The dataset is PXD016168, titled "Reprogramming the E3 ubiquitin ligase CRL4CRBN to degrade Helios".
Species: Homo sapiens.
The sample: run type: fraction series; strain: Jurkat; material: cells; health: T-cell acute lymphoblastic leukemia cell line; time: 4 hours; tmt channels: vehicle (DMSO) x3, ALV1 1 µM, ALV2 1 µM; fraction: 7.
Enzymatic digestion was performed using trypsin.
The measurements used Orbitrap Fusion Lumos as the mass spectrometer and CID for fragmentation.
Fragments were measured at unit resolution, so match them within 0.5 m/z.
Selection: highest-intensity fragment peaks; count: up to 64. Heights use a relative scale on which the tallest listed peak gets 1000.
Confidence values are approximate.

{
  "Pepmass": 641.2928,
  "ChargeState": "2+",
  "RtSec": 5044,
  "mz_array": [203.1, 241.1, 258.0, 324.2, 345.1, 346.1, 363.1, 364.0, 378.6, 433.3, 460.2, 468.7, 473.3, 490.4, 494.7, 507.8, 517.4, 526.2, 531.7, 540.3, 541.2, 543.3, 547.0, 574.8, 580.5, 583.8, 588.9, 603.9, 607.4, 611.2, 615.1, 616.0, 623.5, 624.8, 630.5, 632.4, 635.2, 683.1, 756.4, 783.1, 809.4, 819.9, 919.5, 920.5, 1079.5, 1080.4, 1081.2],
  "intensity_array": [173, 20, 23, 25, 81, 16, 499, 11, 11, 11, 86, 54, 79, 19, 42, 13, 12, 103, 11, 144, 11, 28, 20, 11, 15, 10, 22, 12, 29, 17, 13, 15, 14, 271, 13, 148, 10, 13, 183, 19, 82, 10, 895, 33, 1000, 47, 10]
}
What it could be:
1) (+229.16)-ENPWYC(+57.02)PS | 0.99
Mods: a TMT 6/10/11-plex tag on the N-terminus and carbamidomethylation on C6
Formula: C55[13C]4H81N12[15N]O17S
Precursor error: +0.9 ppm
Explained intensity: 76%
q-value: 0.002
Source protein: Ubiquitin carboxyl-terminal hydrolase 11 (USP11, P51784)
Residues: 797-804
Protein's organism: Homo sapiens
Observed mass: 1280.571 Da
Peptide ends: one end was not made by the enzyme
Residues whose order the peaks leave open: E1-N2, P3-W4, P7-S8
Identified fragments:
ion	m/z
y2	203.1
y3	363.1
y4	526.2
y6	809.4
b2	473.3
b4	756.4
b5	919.5
b6	1079.5
y3-H2O	345.1
prec-H2O^2	632.4
y3+i	364.0
b5+i	920.5
b6+i	1080.4